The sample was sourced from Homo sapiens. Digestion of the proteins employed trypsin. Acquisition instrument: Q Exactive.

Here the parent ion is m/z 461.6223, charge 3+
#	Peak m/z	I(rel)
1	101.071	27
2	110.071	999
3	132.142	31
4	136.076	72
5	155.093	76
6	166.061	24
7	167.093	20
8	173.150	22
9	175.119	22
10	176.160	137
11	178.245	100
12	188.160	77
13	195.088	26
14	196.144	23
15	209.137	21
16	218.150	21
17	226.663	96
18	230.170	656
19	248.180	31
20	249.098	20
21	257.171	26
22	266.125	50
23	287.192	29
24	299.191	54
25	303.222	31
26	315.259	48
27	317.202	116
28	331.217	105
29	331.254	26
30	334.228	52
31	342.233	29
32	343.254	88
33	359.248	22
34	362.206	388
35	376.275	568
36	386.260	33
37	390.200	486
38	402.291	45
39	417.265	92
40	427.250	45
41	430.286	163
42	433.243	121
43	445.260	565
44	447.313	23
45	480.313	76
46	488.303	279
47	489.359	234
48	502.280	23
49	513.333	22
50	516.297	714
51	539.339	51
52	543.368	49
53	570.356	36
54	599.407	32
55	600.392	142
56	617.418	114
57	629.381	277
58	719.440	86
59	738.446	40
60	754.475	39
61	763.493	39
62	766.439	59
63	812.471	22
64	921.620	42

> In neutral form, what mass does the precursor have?
1381.845 Da = 3 × (m/z − 1.00728).

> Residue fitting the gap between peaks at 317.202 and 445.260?
A residue mass of 128.059, that of glutamine (Q), matches the observed gap of 128.058.

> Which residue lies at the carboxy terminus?
Lysine, i.e. K.

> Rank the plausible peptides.
[TMT6plex]-SQAIHQLK[TMT6plex]
Posterior probability: 99%

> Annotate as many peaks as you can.
* 110.071 = Imm-H
* 516.297 = b3
* 230.170 = tag ion
* 376.275 = y1
* 445.260 = b2
* 488.303 = a3
* 629.381 = b4
* 489.359 = y2
* 600.392 = y3-NH3
* 317.202 = b1
* 617.418 = y3
* 417.265 = a2
* 766.439 = b5
* 266.125 = int HQ
* 427.250 = b2-H2O
* 738.446 = a5
* 754.475 = y4
* 599.407 = y3-H2O
* 101.071 = Imm-Q
* 359.248 = y1-NH3